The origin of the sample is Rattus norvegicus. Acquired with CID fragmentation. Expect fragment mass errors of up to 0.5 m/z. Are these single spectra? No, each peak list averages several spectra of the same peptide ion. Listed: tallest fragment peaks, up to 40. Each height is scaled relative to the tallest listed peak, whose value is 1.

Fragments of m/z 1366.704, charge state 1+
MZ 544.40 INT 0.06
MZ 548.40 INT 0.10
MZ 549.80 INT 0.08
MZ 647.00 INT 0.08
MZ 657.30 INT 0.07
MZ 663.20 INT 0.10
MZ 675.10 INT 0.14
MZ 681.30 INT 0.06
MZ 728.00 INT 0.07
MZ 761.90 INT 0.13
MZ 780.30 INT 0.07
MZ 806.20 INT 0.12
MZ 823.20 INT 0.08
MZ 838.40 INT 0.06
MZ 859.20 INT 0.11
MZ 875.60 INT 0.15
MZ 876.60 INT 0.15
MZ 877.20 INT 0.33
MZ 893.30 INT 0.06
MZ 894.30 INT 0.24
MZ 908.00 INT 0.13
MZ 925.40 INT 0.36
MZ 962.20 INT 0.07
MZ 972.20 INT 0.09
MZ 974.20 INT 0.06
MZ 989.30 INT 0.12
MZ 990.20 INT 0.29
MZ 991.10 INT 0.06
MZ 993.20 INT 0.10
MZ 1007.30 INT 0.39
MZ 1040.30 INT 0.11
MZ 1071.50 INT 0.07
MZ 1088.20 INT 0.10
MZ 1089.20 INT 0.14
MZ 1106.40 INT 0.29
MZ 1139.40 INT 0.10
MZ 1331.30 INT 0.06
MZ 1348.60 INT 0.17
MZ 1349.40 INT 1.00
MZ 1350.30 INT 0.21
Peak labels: 675.10 (y6+), 925.40 (y8+), 1040.30 (y9+), 1139.40 (y10+), 823.20 (b7+), 894.30 (b8+), 1007.30 (b9+), 1106.40 (b10+), 877.20 (b8-NH3+), 989.30 (b9-H2O+), 1088.20 (b10-H2O+), 1348.60 (precursor-H2O+), 1349.40 (precursor-NH3+)
Top candidate: NLVDSYMAIVNK (secure)
PTMs: none | Molecular formula: C60H99N15O19S | Calculated mass: 1365.6962 Da | Intensity explained: 56% | Cleavages seen: 8 of 11 | Order not shown by the fragments: N1-L2, S5-Y6, N11-K12